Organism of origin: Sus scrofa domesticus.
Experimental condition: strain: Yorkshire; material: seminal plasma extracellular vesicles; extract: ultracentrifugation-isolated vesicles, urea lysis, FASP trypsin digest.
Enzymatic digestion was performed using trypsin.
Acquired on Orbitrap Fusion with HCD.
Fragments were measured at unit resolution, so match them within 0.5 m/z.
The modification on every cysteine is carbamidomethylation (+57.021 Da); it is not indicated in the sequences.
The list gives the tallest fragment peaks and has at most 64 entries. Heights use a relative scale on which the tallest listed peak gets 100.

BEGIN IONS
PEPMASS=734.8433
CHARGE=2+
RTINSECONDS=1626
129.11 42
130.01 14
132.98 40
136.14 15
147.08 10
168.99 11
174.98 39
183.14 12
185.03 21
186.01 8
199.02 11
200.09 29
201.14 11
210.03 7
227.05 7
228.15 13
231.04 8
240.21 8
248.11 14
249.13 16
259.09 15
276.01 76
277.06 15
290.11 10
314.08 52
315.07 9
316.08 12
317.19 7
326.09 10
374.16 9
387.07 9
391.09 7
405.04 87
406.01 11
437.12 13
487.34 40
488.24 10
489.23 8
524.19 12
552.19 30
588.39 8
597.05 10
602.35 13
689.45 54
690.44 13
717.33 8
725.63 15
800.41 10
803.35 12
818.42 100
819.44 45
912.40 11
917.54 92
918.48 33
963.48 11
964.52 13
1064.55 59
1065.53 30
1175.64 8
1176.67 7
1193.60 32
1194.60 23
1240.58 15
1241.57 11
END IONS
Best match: DCEFVESN[+0.9840]ALKR (confidence 0.95)
Modified residues: deamidation on N8
Theoretical neutral mass: 1467.6664 Da
Precursor mass error: +3.8 ppm
Cleavages seen: 8 of 11
Observed mass: 1467.672 Da
Order not shown by the fragments: D1-C2, A9-K11
Peak annotations: 174.98 is y1, 487.34 is y4, 602.35 is y5, 689.45 is y6, 818.42 is y7, 917.54 is y8, 1064.55 is y9, 1193.60 is y10, 276.01 is b2, 405.04 is b3, 552.19 is b4, 800.41 is y7-H2O, 1175.64 is y10-H2O, 387.07 is b3-H2O, 248.11 is a2, 524.19 is a4, 725.63 is precursor-H2O(2+), 406.01 is b3 13C, 488.24 is y4 13C, 690.44 is y6 13C, 819.44 is y7 13C, 918.48 is y8 13C, 1065.53 is y9 13C, 1194.60 is y10 13C